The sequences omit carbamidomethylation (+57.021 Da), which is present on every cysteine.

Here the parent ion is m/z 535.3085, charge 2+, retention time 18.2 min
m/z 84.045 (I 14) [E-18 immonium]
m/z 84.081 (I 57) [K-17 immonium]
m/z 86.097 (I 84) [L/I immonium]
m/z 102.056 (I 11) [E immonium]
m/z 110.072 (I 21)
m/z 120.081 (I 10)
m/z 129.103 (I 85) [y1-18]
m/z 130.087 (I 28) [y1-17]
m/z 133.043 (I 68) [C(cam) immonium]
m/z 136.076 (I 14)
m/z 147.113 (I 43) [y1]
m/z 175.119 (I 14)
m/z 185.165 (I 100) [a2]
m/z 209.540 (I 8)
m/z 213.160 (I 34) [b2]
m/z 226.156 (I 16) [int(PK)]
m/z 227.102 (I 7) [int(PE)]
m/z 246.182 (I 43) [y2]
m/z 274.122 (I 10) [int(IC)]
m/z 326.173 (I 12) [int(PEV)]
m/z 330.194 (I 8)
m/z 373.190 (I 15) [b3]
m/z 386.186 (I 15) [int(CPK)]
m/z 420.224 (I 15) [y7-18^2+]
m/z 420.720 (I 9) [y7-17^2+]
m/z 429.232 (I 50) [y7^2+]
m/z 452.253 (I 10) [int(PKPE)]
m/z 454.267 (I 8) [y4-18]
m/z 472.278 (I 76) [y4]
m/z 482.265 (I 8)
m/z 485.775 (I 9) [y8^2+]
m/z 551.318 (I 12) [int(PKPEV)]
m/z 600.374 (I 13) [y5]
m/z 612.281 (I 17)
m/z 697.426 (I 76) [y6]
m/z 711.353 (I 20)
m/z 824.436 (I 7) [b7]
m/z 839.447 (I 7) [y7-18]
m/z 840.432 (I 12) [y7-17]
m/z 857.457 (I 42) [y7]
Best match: VICPKPEVK (confident)
Elemental formula: C48H84N12O13S
Calculated mass: 1068.6002 Da
Mass error: +2.1 ppm
Intensity explained: 89%
Bonds covered: 7 of 8
Neutral mass: 1068.602 Da
Order not fixed by the main ion series: P6-E7

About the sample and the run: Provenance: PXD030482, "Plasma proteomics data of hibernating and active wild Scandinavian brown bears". Sample organism: Ursus arctos arctos. Plasma proteomics of wild subadult Scandinavian brown bears sampled during hibernation (winter) and in the active state (summer). Paired winter and summer samples from the same bears allow identification of proteins linked to hibernation physiology. Recorded for this sample: material: blood plasma (EDTA); extract: 50K MWCO filter permeate. Enzymatic digestion was performed using trypsin. Instrument = Q Exactive HF; fragmentation = HCD.